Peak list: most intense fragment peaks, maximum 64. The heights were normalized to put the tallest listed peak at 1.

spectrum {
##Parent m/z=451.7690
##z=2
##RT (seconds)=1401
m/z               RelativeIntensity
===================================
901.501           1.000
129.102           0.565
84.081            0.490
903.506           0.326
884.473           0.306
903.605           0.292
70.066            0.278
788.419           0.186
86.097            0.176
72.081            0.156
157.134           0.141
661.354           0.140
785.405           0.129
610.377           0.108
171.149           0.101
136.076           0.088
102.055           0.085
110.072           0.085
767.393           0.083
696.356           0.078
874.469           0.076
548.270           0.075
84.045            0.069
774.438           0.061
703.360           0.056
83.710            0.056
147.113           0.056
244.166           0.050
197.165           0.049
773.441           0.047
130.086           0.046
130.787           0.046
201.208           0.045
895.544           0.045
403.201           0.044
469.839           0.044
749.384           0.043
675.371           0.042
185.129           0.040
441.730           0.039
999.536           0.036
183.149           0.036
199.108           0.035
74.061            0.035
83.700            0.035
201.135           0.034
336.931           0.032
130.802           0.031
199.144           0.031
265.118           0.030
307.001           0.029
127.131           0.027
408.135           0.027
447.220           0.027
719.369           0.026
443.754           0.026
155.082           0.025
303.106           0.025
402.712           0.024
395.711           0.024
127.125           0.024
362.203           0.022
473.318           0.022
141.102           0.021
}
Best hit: KILTGGADK
Posterior probability: 90%
Elemental formula: C39H71N11O13
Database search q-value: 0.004
Organism: Homo sapiens
Precursor neutral mass: 901.523 Da
Order taken from the database: G5-D8
Assignments:
ion	m/z
y1	147.113
y5	447.220
y6	548.270
y7	661.354
y8	774.438
y1-H2O	129.102
y1-NH3	130.086
immonium T	74.061
immonium K-NH3	84.081
immonium L/I	86.097

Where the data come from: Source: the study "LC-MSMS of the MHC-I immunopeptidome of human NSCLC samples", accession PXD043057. The sample material stems from Homo sapiens. Sample details: material: lung tumor tissue; clinical group: non-small cell lung carcinoma; extract: MHC class I immunoprecipitation (W6/32), eluted peptides. Enzyme field: none; sample not digested. Analysis was carried out on orbitrap.